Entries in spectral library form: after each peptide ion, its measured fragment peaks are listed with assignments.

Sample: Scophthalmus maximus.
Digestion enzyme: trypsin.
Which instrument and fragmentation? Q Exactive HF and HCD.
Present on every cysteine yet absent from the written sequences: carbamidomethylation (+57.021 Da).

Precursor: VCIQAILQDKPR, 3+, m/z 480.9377
1. 110.072 / 0.32
2. 117.102 / 0.34
3. 120.081 / 0.62
4. 129.102 / 0.35
5. 130.087 / 0.25
6. 136.076 / 0.43
7. 143.118 / 1.00
8. 147.114 / 0.29
9. 169.097 / 0.26
10. 175.119 / 0.50 y1
11. 182.081 / 0.30
12. 186.123 / 0.37
13. 201.124 / 0.24
14. 225.976 / 0.27
15. 242.149 / 0.37
16. 243.082 / 0.23
17. 243.134 / 0.26
18. 246.126 / 0.56
19. 260.106 / 0.52 b2
20. 272.173 / 0.26 y2
21. 288.207 / 0.24
22. 313.185 / 0.26 int IQA
23. 448.255 / 0.50
24. 526.302 / 0.65 y9-NH3(2+)
25. 534.813 / 0.25 y9(2+)
26. 535.310 / 0.46
27. 591.354 / 0.54 y10(2+)
28. 618.359 / 0.73
29. 643.353 / 0.50 y5
30. 671.377 / 0.25 y11(2+)
31. 671.866 / 0.46
32. 676.378 / 0.24
33. 717.411 / 0.44
34. 722.425 / 0.47
35. 756.433 / 0.49 y6
36. 775.441 / 0.49
37. 792.453 / 0.39
38. 869.518 / 0.30 y7
39. 940.560 / 0.66 y8
40. 1068.625 / 0.25 y9
How sure: 99%

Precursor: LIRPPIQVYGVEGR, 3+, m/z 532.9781
1. 110.071 / 0.21
2. 120.081 / 0.61
3. 129.102 / 0.31
4. 136.076 / 0.69 Imm-Y
5. 143.118 / 0.69
6. 157.133 / 0.40
7. 159.092 / 0.66
8. 171.113 / 0.31
9. 175.119 / 0.22 y1
10. 185.128 / 0.27
11. 199.180 / 0.26 a2
12. 275.197 / 0.23
13. 288.203 / 0.30
14. 289.197 / 0.21 b5(2+)
15. 409.766 / 0.30 b7(2+)
16. 431.221 / 0.25
17. 431.721 / 0.60
18. 472.295 / 0.25
19. 477.242 / 0.97
20. 517.271 / 0.88 y5
21. 576.311 / 0.52
22. 645.377 / 0.21
23. 680.336 / 1.00 y6
24. 685.881 / 0.30 y12(2+)
25. 689.393 / 0.32
26. 690.470 / 0.49 b6
27. 692.378 / 0.39
28. 693.382 / 0.46
29. 698.334 / 0.21
30. 746.423 / 0.35
31. 779.403 / 0.55 y7
32. 811.421 / 0.49
33. 818.524 / 0.50 b7
34. 878.456 / 0.26
35. 879.462 / 0.74
36. 893.488 / 0.66
37. 910.488 / 0.54
38. 917.598 / 0.26 b8
39. 950.501 / 0.44
40. 1023.575 / 0.33
How sure: 99%